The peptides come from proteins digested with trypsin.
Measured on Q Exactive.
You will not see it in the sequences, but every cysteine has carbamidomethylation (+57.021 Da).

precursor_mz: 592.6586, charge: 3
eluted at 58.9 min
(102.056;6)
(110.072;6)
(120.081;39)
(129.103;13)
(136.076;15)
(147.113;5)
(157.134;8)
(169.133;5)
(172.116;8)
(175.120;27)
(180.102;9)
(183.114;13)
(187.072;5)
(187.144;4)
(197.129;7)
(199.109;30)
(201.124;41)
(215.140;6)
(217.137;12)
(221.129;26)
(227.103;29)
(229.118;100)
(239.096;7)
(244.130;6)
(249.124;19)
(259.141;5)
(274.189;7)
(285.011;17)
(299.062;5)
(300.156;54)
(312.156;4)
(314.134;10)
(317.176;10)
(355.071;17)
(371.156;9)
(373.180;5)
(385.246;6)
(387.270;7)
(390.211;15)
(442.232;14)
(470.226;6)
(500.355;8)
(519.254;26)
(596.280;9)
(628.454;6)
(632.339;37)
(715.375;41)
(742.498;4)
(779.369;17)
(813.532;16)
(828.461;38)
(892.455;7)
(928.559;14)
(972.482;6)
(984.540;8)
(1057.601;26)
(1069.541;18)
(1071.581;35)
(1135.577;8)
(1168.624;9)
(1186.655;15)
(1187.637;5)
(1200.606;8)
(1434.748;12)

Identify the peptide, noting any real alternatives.
IDITFEEDANKLIVR, 99%

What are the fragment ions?
y1+ = 175.120 | y2+ = 274.189 | y3+ = 387.270 | y4+ = 500.355 | y5+ = 628.454 | y6+ = 742.498 | y7+ = 813.532 | y8+ = 928.559 | y9+ = 1057.601 | y10+ = 1186.655 | y12+ = 1434.748 | b2+ = 229.118 | y10-H2O+ = 1168.624 | a2+ = 201.124 | immonium E = 102.056 | immonium F = 120.081
Probable second peptide in the scan: IDALPESGVLM[Oxidation]LENTR, 3+, precursor 591.98. Ions: b3+ = 300.156 | y3+ = 390.211 | y4+ = 519.254 | y5+ = 632.339 | y6+ = 779.369 | y7+ = 892.455 | y10+ = 1135.577